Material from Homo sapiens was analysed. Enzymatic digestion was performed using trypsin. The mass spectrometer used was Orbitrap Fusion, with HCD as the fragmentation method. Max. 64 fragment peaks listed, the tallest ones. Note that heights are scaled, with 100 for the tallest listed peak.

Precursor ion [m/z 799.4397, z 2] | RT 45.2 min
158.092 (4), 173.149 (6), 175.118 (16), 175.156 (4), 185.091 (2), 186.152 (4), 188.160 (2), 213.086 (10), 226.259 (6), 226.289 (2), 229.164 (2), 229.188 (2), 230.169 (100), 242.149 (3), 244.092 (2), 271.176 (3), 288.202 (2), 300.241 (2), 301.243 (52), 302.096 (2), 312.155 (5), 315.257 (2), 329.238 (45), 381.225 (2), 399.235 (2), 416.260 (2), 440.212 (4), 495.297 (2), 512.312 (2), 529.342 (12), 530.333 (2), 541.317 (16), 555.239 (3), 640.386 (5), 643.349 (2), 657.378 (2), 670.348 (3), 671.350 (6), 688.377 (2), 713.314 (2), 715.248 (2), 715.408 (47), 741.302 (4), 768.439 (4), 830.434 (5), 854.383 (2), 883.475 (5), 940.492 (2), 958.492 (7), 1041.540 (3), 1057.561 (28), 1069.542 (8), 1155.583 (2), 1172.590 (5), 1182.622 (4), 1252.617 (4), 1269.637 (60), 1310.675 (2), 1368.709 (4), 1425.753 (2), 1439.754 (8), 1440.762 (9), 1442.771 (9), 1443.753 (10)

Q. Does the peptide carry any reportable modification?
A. Affirmative: a TMT 6/10/11-plex tag on the N-terminus.

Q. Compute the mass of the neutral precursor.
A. Using (m/z − 1.00728) × 2, the mass is 1596.865 Da.

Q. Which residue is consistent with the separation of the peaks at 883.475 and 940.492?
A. Spacing 57.017 -> glycine (G), residue mass 57.021.

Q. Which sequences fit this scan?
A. [TMT6plex]-VPDVQDGELQLR
Confidence in the match: 0.99

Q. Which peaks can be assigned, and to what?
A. 230.169 = intact tag, 1269.637 = y_11, 301.243 = a_1, 715.408 = y_6, 329.238 = b_1, 1057.561 = y_9, 175.118 = y_1, 541.317 = b_3, 529.342 = y_4, 213.086 = internal PD, 1069.542 = b_8, 958.492 = y_8, 883.475 = b_6, 1172.590 = y_10, 312.155 = internal PDV, 830.434 = y_7, 640.386 = b_4, 440.212 = internal PDVQ, 1182.622 = b_9, 768.439 = b_5, 158.092 = y_1-NH3, 1252.617 = y_11-NH3, 555.239 = internal PDVQD, 271.176 = y_2-NH3, 1041.540 = a_8, 242.149 = internal LQ, 1310.675 = b_10, 185.091 = internal PD-CO, 399.235 = y_3-NH3, 940.492 = b_7, 416.260 = y_3, 288.202 = y_2, 244.092 = internal QD, 512.312 = y_4-NH3, 302.096 = internal DGE